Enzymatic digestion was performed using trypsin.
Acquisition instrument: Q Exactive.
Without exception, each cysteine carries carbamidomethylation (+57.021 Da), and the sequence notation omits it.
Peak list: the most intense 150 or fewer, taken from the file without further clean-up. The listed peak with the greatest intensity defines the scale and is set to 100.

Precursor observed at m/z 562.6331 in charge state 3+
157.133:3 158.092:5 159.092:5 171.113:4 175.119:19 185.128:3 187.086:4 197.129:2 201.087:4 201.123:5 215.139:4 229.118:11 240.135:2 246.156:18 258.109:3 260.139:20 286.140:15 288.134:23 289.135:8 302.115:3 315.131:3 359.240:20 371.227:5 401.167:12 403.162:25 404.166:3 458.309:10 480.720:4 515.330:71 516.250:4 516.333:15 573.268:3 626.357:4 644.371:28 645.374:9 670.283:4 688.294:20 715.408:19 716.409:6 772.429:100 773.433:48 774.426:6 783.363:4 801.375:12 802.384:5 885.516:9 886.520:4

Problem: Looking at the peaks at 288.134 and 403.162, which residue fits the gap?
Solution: The spacing comes out at 115.028. That corresponds to aspartate (D), residue mass 115.027.

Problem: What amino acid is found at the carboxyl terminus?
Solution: R, arginine.

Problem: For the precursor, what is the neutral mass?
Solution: 1684.877 Da, where the mass equals 3 times (m/z − 1.00728).

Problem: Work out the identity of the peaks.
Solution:
175.119  y1 +R
246.156  y2 +A
359.240  y3 +L
458.309  y4 +V
515.330  y5 +G
644.371  y6 +E
715.408  y7 +A
772.429  y8 +G
885.516  y9 +I
288.134  b2 +TW
403.162  b3 +D
516.250  b4 +L
573.268  b5 +G
688.294  b6 +D
801.375  b7 +I
158.092  y1-17
626.357  y6-18
670.283  b6-18
783.363  b7-18
260.139  a2
157.133  internal LA-28
171.113  internal LG
185.128  internal LA
201.087  internal AE
201.123  internal DL-28
229.118  internal DL
258.109  internal GAE
286.140  internal DLG
302.115  internal WD
315.131  internal GAEG
401.167  internal DLGD
159.092  Imm-W
289.135  b2 isotope
404.166  b3 isotope
516.333  y5 isotope
645.374  y6 isotope
716.409  y7 isotope
773.433  y8 isotope
802.384  b7 isotope
886.520  y9 isotope

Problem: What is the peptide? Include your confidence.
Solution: TWDLGDIIGAEGVLAR - 99%

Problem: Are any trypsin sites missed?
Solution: None present.

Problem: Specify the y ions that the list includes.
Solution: y1, y2, y3, y4, y5, y6, y7, y8 and y9.